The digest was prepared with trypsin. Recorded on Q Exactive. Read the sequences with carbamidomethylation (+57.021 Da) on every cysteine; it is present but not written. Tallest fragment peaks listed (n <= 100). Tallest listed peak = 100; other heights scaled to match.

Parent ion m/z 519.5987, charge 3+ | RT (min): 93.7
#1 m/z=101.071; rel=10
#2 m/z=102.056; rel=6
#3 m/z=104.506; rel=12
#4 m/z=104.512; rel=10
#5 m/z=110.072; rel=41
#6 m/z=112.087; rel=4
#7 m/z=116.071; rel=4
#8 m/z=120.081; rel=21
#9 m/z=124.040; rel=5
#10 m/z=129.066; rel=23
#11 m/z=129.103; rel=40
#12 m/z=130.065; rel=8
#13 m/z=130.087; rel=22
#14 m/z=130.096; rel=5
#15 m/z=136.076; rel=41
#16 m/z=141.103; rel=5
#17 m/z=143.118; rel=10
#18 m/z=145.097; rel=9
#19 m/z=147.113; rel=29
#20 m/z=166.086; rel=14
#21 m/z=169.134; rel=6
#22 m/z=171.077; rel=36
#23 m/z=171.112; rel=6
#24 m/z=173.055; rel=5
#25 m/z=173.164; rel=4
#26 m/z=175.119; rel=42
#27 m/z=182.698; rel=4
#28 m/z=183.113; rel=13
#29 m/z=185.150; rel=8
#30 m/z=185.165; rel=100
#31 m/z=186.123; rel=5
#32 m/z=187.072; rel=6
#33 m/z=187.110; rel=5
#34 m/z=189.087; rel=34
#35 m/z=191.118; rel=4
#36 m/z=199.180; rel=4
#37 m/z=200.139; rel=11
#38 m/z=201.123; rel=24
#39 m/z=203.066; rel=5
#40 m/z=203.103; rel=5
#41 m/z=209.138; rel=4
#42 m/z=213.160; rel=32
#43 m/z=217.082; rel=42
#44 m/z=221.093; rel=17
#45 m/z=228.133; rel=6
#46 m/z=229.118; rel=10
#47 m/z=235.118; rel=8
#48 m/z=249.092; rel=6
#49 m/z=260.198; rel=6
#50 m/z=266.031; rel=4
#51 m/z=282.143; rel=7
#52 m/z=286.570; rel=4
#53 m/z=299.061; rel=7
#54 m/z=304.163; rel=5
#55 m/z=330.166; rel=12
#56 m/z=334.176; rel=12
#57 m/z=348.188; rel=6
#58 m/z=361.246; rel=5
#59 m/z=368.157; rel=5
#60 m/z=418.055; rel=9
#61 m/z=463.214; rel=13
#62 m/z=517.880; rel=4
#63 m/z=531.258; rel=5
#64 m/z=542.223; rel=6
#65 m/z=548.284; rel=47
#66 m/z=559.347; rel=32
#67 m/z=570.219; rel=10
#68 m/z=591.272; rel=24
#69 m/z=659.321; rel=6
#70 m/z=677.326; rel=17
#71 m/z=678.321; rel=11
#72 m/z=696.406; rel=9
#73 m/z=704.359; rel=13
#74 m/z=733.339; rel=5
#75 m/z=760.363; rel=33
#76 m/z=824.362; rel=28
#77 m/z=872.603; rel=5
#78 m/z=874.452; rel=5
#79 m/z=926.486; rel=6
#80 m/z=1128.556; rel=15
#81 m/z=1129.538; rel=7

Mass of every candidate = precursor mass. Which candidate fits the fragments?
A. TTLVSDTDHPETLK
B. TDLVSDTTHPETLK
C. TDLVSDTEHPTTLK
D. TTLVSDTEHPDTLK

TDLVSDTEHPTTLK (C). How many b and y ions does each candidate match? 4 for A, 7 for B, 9 for C and 4 for D.

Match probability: 0.99
Interpreted peaks:
- immonium E, 102.056
- immonium H, 110.072
- y1-18, 129.103
- y1-17, 130.087
- y1, 147.113
- a2, 189.087
- b2, 217.082
- y2, 260.198
- b3, 330.166
- y3, 361.246
- int(TEH), 368.157
- y5, 559.347
- y6, 696.406
- y8, 926.486
- y10, 1128.556